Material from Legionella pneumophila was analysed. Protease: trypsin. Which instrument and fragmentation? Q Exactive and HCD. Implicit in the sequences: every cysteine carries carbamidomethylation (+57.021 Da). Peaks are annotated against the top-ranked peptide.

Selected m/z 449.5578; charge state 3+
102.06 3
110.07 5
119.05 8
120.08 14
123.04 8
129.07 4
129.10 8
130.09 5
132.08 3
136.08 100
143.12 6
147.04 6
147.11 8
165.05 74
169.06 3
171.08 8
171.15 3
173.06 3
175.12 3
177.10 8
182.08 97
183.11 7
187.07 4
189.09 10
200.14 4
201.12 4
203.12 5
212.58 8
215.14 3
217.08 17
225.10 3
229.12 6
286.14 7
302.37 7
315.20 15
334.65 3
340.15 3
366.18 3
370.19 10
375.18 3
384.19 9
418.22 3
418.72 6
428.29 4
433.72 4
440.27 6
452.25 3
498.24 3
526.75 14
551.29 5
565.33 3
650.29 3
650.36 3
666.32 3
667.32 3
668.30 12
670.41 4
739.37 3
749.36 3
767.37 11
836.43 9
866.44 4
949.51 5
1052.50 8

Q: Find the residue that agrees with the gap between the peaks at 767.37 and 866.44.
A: For a gap of 99.07, the match is valine (V), with residue mass 99.07.

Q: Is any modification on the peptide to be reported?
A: Nope.

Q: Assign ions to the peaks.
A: {"102.06": "imm. E", "110.07": "imm. H", "136.08": "imm. Y", "169.06": "int(EG-H2O)", "173.06": "int(DG)", "182.08": "y1", "187.07": "int(EG)", "189.09": "a2", "201.12": "int(VE-CO)", "217.08": "b2", "229.12": "int(VE)", "286.14": "int(VEG)", "334.65": "b6++", "366.18": "int(EHV)", "375.18": "b7-H2O++", "384.19": "b7++", "433.72": "b8++", "498.24": "b9++", "526.75": "b10++", "650.29": "b6-H2O", "668.30": "b6", "739.37": "a7", "749.36": "b7-H2O", "767.37": "b7", "866.44": "b8", "1052.50": "b10"}

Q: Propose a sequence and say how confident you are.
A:
1. TDGKEHVVEGLY (very strong)

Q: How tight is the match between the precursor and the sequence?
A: Theoretical m/z 449.5577; mass error +0.1 ppm.

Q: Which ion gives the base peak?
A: That's imm. Y at m/z 136.08, in other words the immonium ion of tyrosine.

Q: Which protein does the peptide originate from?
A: Succinate dehydrogenase flavoprotein subunit (sdhA, A0A128SQG8), residues 372 to 383.

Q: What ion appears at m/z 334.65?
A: It is b6++ at m/z 334.65: the first 6 residues (TDGKEH), charge 2+.